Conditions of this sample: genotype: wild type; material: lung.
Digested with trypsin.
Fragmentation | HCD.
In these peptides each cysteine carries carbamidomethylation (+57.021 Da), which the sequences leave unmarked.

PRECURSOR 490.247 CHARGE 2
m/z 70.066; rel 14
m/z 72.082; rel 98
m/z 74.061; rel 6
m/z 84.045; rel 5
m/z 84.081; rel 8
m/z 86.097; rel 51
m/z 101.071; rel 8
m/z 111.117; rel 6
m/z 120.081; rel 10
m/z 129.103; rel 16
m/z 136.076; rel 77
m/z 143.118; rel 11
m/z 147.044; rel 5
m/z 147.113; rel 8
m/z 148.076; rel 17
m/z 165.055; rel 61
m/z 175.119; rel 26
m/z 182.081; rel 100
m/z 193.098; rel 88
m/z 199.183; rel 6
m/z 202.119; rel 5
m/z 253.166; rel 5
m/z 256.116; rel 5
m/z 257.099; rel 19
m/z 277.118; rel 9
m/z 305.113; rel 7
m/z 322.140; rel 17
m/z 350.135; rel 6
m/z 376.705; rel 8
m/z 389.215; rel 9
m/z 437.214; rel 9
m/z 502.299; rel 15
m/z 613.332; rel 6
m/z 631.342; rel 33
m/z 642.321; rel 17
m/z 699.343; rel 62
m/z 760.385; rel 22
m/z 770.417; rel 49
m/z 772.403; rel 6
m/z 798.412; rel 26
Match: LRAEGDGVY, medium, 65% / something else, very low, 35%
Matched peaks:
m/z 70.066; rel 14; annotation unassigned
m/z 72.082; rel 98; annotation V immonium
m/z 74.061; rel 6; annotation unassigned
m/z 84.045; rel 5; annotation E-H2O immonium
m/z 84.081; rel 8; annotation unassigned
m/z 86.097; rel 51; annotation L/I immonium
m/z 101.071; rel 8; annotation unassigned
m/z 111.117; rel 6; annotation unassigned
m/z 120.081; rel 10; annotation unassigned
m/z 129.103; rel 16; annotation unassigned
m/z 136.076; rel 77; annotation Y immonium
m/z 143.118; rel 11; annotation unassigned
m/z 147.044; rel 5; annotation unassigned
m/z 147.113; rel 8; annotation unassigned
m/z 148.076; rel 17; annotation unassigned
m/z 165.055; rel 61; annotation unassigned
m/z 175.119; rel 26; annotation unassigned
m/z 182.081; rel 100; annotation y1+
m/z 193.098; rel 88; annotation unassigned
m/z 199.183; rel 6; annotation unassigned
m/z 202.119; rel 5; annotation unassigned
m/z 253.166; rel 5; annotation b2-NH3+
m/z 256.116; rel 5; annotation unassigned
m/z 257.099; rel 19; annotation unassigned
m/z 277.118; rel 9; annotation unassigned
m/z 305.113; rel 7; annotation unassigned
m/z 322.140; rel 17; annotation unassigned
m/z 350.135; rel 6; annotation unassigned
m/z 376.705; rel 8; annotation unassigned
m/z 389.215; rel 9; annotation unassigned
m/z 437.214; rel 9; annotation unassigned
m/z 502.299; rel 15; annotation unassigned
m/z 613.332; rel 6; annotation unassigned
m/z 631.342; rel 33; annotation unassigned
m/z 642.321; rel 17; annotation b6+
m/z 699.343; rel 62; annotation b7+
m/z 760.385; rel 22; annotation unassigned
m/z 770.417; rel 49; annotation a8+
m/z 772.403; rel 6; annotation unassigned
m/z 798.412; rel 26; annotation b8+